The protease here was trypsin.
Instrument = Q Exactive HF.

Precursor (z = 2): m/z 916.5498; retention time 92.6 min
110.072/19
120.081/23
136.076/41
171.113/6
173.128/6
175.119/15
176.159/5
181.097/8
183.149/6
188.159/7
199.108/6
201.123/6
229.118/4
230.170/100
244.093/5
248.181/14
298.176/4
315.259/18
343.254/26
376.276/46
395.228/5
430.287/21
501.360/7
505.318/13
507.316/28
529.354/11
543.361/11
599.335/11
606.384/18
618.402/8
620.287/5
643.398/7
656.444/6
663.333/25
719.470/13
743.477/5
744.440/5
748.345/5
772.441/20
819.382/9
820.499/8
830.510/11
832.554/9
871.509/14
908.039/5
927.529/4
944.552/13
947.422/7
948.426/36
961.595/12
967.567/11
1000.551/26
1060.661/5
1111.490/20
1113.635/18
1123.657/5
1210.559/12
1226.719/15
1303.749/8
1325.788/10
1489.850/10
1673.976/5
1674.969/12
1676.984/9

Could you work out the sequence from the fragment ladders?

Precursor neutral mass is 1831.085 Da (m/z 916.5498, charge state 2+).

y ladder as read from the C-terminus, with water plus a proton (19.018) as the base:
y1 376.276: +357.258 = K(+229.16)
y2 507.316: +131.040 = M
y3 606.384: +99.068 = V
y4 719.470: +113.086 = L/I
y5 832.554: +113.084 = L/I
y6 961.595: +129.041 = E
y7 1060.661: +99.066 = V
y9 1303.749: +243.088 = maybe D + Q, or E + N, or G + W; order not shown
y11 1489.850: +186.101 = maybe S + V; order not shown
Last y ion to MH+: 342.24 = L/I with the terminal +229.16

Series: b; read from: N-terminus; start: a proton (1.007):
b1 343.254: +342.247 = L/I with the terminal +229.16
b2 430.287: +87.033 = S
b3 529.354: +99.067 = V
b4 643.398: +114.044 = N
b5 772.441: +129.043 = E
b6 871.509: +99.068 = V
b7 1000.551: +129.042 = E
b8 1113.635: +113.084 = L/I
b9 1226.719: +113.084 = L/I
b10 1325.788: +99.069 = V
What remains between the final b ion and the whole peptide (MH+, less water)? 488.29 = maybe K(+229.16) + M; order not shown

The match is (tmt)-ISVNEVELLVMK(tmt) (calculated mass 1831.089 Da). Telling L from I takes more than these masses.

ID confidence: 0.99
Assignments:
230.170,cleaved tag
376.276,y1
507.316,y2
343.254,b1
1000.551,b7
430.287,b2
772.441,b5
606.384,y3
1113.635,b8
315.259,a1
1226.719,b9
871.509,b6
719.470,y4
961.595,y6
529.354,b3
1325.788,b10
1489.850,y11
832.554,y5
1303.749,y9
501.360,a3
643.398,b4
201.123,internal-EV-CO
244.093,internal-NE
1060.661,y7
908.039,precursor-NH3^2
744.440,a5
229.118,internal-EV